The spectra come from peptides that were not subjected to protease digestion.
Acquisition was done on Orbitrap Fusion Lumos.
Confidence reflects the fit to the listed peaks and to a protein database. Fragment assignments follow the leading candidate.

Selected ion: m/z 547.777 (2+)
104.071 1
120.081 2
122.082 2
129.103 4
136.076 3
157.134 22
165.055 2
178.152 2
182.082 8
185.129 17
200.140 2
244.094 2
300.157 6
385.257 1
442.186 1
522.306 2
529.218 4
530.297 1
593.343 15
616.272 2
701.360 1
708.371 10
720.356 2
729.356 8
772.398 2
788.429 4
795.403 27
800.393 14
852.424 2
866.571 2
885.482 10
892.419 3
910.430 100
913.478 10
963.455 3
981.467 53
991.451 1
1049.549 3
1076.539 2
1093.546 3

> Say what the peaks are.
y1 182.082
y4 522.306
y5 593.343
y6 708.371
y7 795.403
y8 910.430
y9 981.467
b2 185.129
b3 300.157
b7 729.356
b8 800.393
b9 913.478
y8-18 892.419
y9-18 963.455
a2 157.134
a7 701.360
a8 772.398
a9 885.482
imm(Y) 136.076

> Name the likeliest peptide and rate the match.
LADSDARALY
Chance of being right: 99%